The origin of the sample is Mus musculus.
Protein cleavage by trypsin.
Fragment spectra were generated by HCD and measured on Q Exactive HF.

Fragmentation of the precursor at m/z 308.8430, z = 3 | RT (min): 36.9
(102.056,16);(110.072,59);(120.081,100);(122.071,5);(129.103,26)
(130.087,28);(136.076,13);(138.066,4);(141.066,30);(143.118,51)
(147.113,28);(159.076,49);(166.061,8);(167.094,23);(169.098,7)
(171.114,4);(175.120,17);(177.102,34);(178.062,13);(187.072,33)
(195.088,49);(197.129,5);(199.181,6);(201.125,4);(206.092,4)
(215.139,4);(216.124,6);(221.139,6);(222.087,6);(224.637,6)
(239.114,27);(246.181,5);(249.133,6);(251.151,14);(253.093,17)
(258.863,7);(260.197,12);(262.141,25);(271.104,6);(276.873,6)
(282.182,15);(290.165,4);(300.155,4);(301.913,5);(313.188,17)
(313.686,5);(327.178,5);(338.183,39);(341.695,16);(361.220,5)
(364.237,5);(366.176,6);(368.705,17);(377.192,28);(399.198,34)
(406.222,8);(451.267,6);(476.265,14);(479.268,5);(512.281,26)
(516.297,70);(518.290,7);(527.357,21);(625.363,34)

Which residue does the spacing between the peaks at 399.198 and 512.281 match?
For a gap of 113.083, the match is leucine or isoleucine (L/I), with residue mass 113.084.

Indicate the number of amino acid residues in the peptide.
8 amino acid residues.

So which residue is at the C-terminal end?
Lysine [K].

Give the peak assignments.
147.113 (y1 +K), 262.141 (y2 +D), 399.198 (y3 +H), 512.281 (y4 +L), 625.363 (y5 +L), 313.188 (y5^2), 406.222 (y7^2 +GE), 171.114 (b2 +LG), 300.155 (b3 +E), 129.103 (y1-H2O), 130.087 (y1-NH3), 368.705 (y6-H2O^2), 143.118 (a2), 364.237 (internal LLH), 366.176 (internal LHD), 102.056 (imm. E), 110.072 (imm. H)

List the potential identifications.
1. LGELLHDK 99%

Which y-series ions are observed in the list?
y1, y2, y3, y4, y5 and y7.

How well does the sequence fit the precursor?
The mass error is -0.5 ppm, as the calculated m/z is 308.8432.

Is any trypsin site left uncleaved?
Count: 0.

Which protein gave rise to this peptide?
N-alpha-acetyltransferase 35, NatC auxiliary subunit (Naa35, Q6PHQ8), residues 45 to 52.